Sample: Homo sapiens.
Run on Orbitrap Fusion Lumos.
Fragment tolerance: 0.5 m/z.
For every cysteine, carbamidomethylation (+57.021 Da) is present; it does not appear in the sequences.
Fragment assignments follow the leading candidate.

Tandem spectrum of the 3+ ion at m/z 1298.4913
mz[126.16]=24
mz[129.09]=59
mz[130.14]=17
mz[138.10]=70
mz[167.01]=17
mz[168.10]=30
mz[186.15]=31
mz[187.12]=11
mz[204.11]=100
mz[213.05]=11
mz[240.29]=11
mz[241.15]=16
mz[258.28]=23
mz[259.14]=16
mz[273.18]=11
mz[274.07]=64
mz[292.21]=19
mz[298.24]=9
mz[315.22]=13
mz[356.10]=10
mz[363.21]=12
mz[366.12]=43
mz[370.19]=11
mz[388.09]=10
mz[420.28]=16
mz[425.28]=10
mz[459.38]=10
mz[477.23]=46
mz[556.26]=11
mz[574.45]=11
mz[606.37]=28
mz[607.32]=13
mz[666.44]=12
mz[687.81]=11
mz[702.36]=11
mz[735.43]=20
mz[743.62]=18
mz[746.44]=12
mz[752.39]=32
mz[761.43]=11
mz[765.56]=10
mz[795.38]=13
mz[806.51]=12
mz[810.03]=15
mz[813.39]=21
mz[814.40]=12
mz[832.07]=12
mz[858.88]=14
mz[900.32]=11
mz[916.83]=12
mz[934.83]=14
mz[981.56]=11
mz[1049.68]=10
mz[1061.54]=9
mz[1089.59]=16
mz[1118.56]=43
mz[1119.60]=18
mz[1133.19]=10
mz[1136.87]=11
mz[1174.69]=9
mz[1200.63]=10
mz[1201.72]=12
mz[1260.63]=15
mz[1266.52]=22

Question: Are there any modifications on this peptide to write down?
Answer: Yes; phosphorylation on S24.

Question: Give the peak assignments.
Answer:
ion	m/z
y3	363.21
y4	420.28
y5	477.23
y6	606.37
y7	735.43
y8	806.51
y16++	858.88
b3	388.09
b6	702.36
y1-H2O	129.09
y11-H3PO4	1118.56
y15-H3PO4++	752.39
y16-H3PO4++	810.03
b2-H2O	241.15
b3-H2O	370.19
b5-H2O	556.26
b7-H2O	813.39
a9	1061.54
b9 or b18++	1089.59
y6 13C	607.32
y11-H3PO4 13C	1119.60

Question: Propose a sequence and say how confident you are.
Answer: EEEGEKEEEEGQEEEEEEDEGAKS[+79.9663]DQAEEGGSEK
Probability correct: 0.99

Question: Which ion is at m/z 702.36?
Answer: At m/z 702.36 the ion is b6, which denotes the first 6 residues (EEEGEK), charge 1+.

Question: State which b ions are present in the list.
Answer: b3 and b6.

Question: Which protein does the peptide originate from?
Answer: Neurofilament medium polypeptide (NEFM, P07197), residues 522 to 555.